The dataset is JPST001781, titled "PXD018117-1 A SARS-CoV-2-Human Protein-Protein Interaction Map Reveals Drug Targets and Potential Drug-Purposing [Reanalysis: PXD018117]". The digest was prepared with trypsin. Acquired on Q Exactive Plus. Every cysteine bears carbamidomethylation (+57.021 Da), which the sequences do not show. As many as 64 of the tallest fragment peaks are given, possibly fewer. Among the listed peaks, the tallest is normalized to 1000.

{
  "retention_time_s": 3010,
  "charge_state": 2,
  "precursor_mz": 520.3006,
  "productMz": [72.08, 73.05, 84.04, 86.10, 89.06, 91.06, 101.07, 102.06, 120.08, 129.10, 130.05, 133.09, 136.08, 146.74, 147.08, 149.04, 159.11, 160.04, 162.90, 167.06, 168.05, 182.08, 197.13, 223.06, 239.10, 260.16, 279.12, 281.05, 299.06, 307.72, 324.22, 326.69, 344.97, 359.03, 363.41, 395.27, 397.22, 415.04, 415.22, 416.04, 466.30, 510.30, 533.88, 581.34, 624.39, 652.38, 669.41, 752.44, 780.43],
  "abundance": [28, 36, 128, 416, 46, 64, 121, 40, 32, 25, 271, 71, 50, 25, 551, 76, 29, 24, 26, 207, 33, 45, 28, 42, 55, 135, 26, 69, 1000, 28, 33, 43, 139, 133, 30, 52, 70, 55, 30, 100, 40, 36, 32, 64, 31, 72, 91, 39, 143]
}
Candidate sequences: {"WPLIAAQLQ": "99%"}
Modifications: none
Formula: C50H78N12O12
Precursor error: +0.4 ppm
Matched intensity: 44%
Bond coverage: 6 of 8
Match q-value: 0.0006
Neutral mass: 1038.587 Da
Assigned peaks:
- y1, 147.08
- immonium L/I, 86.10
- y1-NH3, 130.05
- b7, 780.43
- y2, 260.16
- immonium Q-NH3, 84.04
- immonium Q, 101.07
- b6, 652.38
- b3, 397.22
- b5, 581.34
- internal-PLIA, 395.27
- internal-PLIAA, 466.30
- a7, 752.44
- b4, 510.30
- internal-PLI, 324.22
- a6, 624.39